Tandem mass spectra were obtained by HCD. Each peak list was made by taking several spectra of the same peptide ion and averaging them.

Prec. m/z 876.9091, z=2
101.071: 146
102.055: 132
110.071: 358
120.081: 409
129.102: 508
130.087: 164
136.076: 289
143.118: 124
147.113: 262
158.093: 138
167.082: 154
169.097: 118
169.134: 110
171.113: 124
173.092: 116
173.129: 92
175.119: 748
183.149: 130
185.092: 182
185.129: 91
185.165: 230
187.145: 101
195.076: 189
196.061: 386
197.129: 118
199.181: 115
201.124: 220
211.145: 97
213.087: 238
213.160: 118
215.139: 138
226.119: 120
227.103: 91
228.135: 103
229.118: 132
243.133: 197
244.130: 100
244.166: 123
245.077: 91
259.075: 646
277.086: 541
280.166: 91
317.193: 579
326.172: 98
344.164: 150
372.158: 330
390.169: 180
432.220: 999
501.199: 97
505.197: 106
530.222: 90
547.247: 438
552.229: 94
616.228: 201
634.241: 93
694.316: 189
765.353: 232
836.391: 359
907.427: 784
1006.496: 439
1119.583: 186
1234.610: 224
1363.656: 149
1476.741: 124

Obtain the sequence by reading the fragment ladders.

From precursor m/z 876.9091 and charge 2+, the neutral mass comes to 1751.804 Da.

Beginning at water plus a proton (19.018), read the y ions from the C-terminus:
y1 175.119: +156.101 = R
y3 317.193: +142.074 = perhaps A + A
y4 432.220: +115.027 = D
y5 547.247: +115.027 = perhaps D
y6 694.316: +147.069 = F
y7 765.353: +71.037 = A
y8 836.391: +71.038 = A
y9 907.427: +71.036 = A
y10 1006.496: +99.069 = V
y11 1119.583: +113.087 = L/I
y12 1234.610: +115.027 = D
y13 1363.656: +129.046 = E
y14 1476.741: +113.085 = L/I
Intact peptide (MH+) less the final y ion: 276.07 = a gap consistent with E + M(+15.99)

b-ion series, N-terminus onward, starting at 1.007 (a proton):
b2 277.086: +276.079 = a gap consistent with E + M(+15.99)
b3 390.169: +113.083 = L/I
b5 634.241: +244.072 = a gap consistent with D + E, or M(+15.99) + P

That gives (276.079 Da)LEDLVAAAF(115.027 Da)D(142.074 Da)R; these steps do not settle the rest. Each L may be isoleucine.

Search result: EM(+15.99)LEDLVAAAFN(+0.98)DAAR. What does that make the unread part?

276.079 Da is EM(+15.99), whose residues add up to 276.078.
115.027 Da is N(+0.98), whose residues add up to 115.027.
142.074 Da is AA, whose residues add up to 142.074.
Peptide mass: 1751.804 Da (calculated).

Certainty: 99%
Annotation: a1 = 102.055, Imm-F = 120.081, internal VA-CO = 143.118, y1-NH3 = 158.093, internal VA = 171.113, y1 = 175.119, internal LV-CO = 185.165, internal DL-CO = 201.124, b2-CH4SO = 213.087, internal LV = 213.160, internal LE-CO = 215.139, internal DL = 229.118, internal LE = 243.133, internal ED = 245.077, b2-H2O = 259.075, b2 = 277.086, y3 = 317.193, b3-CH4SO = 326.172, b3-H2O = 372.158, b3 = 390.169, y4 = 432.220, b4-H2O = 501.199, internal M(+15.99)LED = 505.197, y5-NH3 = 530.222, y5 = 547.247, b5-H2O = 616.228, b5 = 634.241, y6 = 694.316, y7 = 765.353, y8 = 836.391, y9 = 907.427, y10 = 1006.496, y11 = 1119.583, y12 = 1234.610, y13 = 1363.656, y14 = 1476.741